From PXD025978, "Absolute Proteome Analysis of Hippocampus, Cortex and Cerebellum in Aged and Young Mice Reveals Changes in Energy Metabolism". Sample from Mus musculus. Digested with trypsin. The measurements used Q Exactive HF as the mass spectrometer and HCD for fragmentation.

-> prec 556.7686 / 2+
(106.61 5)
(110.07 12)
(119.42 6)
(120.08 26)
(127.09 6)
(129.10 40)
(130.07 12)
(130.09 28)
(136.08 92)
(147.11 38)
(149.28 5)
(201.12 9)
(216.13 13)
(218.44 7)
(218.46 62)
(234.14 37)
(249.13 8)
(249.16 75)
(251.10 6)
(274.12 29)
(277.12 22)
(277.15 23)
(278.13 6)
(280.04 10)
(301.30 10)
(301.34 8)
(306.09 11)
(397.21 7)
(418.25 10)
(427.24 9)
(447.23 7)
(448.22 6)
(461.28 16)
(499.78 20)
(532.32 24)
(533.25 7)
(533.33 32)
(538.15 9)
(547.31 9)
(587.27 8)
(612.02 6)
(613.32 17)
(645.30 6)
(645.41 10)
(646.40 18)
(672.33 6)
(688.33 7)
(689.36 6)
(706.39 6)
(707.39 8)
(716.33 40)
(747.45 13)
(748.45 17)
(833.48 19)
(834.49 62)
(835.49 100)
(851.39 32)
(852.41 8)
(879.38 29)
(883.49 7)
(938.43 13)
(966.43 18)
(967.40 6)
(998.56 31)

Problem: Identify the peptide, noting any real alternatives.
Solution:
  RAQAWCYSK (99%)

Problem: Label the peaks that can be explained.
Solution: 147.11 is y1; 234.14 is y2; 397.21 is y3; 427.24 is b4; 613.32 is b5; 716.33 is b6; 879.38 is b7; 966.43 is b8; 129.10 is y1-H2O; 130.09 is y1-NH3; 216.13 is y2-H2O; 938.43 is y8-H2O; 688.33 is a6; 851.39 is a7; 136.08 is Y immonium

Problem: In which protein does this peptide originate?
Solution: Ras-related protein Rab-7a (Rab7a, P51150), residues 138 to 146.

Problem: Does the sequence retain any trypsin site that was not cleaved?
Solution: 1 left uncut: after R1.

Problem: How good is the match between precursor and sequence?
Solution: -0.6 ppm, based on a calculated m/z of 556.7689.